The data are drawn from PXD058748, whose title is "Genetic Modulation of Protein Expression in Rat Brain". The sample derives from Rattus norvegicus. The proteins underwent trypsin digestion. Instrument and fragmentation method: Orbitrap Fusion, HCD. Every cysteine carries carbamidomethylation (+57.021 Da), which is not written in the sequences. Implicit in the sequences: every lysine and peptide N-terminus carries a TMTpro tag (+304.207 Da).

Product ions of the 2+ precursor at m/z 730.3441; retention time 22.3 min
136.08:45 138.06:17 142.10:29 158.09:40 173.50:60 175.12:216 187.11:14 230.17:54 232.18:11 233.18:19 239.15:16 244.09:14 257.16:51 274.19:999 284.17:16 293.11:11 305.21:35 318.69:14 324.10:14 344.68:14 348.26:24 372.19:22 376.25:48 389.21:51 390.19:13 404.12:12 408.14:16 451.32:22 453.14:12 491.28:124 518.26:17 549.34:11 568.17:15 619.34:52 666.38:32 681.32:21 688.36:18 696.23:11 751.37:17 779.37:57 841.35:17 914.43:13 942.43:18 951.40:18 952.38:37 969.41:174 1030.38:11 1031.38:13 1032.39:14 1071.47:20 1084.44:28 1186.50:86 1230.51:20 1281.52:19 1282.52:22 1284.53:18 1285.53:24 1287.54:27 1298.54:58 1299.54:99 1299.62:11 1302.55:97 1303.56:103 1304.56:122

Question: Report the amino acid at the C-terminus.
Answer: Arginine, written R.

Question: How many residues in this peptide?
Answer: A total of 9 residues.

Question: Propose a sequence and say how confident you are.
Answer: ADQCYEDVR
Confidence: secure

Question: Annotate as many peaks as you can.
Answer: 136.08 = immonium Y, 158.09 = y1-NH3, 175.12 = y1, 244.09 = int. DQ, 257.16 = y2-NH3, 274.19 = y2, 293.11 = int. YE, 305.21 = whole tag, 324.10 = int. CY, 348.26 = a1, 372.19 = y3-NH3, 376.25 = b1, 389.21 = y3, 404.12 = int. DQC, 408.14 = int. YED, 453.14 = int. CYE, 491.28 = b2, 518.26 = y4, 568.17 = int. CYED, 619.34 = b3, 681.32 = y5, 751.37 = a4, 779.37 = b4, 841.35 = y6, 914.43 = a5, 942.43 = b5, 951.40 = y7-H2O, 952.38 = y7-NH3, 969.41 = y7, 1071.47 = b6, 1084.44 = y8, 1186.50 = b7

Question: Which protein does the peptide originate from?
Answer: Coronin-1A (Coro1a, Q91ZN1), residues 21 to 29.

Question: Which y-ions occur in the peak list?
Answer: y1, y2, y3, y4, y5, y6, y7 and y8.

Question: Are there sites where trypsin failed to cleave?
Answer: None were missed.

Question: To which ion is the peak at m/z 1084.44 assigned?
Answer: Assignment for m/z 1084.44: y8, i.e. the last 8 residues (DQCYEDVR), charge 1+.